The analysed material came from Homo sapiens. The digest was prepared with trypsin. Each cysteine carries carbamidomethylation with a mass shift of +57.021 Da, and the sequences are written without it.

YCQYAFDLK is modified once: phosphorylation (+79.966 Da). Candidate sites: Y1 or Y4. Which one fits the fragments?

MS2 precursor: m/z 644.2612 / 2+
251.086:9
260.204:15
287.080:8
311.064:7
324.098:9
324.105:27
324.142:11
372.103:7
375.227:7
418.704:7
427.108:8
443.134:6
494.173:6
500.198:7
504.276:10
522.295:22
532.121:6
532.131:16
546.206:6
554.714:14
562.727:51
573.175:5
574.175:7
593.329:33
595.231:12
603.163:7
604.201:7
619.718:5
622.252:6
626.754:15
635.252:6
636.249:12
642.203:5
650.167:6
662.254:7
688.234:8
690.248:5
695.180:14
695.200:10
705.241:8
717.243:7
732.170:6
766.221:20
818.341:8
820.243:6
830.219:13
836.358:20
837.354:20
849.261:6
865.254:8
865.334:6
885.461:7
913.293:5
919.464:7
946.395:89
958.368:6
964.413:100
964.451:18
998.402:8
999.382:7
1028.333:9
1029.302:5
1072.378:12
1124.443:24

Agreement with y8^2 at 562.727, y7 at 964.413 and y8 at 1124.443 is found for Y4 but not for Y1. The answer is Y4, corresponding to YCQY[Phospho]AFDLK.

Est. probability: 99%
Marked peaks:
375.227 → y3
522.295 → y4
593.329 → y5
836.358 → y6
964.413 → y7
1124.443 → y8
562.727 → y8^2
324.098 → b2
695.180 → b4
766.221 → b5
913.293 → b6
1028.333 → b7
504.276 → y4-H2O
818.341 → y6-H2O
946.395 → y7-H2O
635.252 → precursor-H2O^2
443.134 → QY[Phospho]A internal
603.163 → CQY[Phospho]A internal